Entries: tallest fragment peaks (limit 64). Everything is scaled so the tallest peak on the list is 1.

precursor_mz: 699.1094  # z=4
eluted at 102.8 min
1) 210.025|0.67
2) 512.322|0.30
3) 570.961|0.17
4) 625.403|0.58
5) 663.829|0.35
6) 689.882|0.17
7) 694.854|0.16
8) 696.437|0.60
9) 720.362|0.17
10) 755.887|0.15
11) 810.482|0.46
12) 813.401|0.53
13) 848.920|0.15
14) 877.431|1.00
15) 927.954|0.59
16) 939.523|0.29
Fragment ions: [(663.829, "y13++"), (720.362, "y14++ +I"), (755.887, "y15++ +A"), (813.401, "y16++ +D"), (848.920, "y17++ +A"), (877.431, "y18++ +G"), (927.954, "y19++ +T"), (512.322, "b4+"), (625.403, "b5+ +I"), (696.437, "b6+ +A"), (810.482, "b7+ +N"), (939.523, "b8+ +E"), (694.854, "parent-NH3++++")]
Candidate peptides:
  RLIEIANETGADAISHGATGKGNDQVR: 0.90
Modified residues: none | Molecular formula: C115H193N39O42 | Calculated mass: 2792.4165 Da | Error: -2.9 ppm | Explained intensity: 84% | Cleavages seen: 11 of 26 | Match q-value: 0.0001 | Protein match: Argininosuccinate synthase (argG, P59604) | Protein positions: 102-128 | Order not shown by the fragments: R1-E4, S15-R27

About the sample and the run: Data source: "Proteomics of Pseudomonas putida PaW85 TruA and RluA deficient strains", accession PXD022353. The sample is from Pseudomonas putida KT2440. Enzymatic digestion was performed using trypsin. Instrument of acquisition: LTQ Orbitrap XL.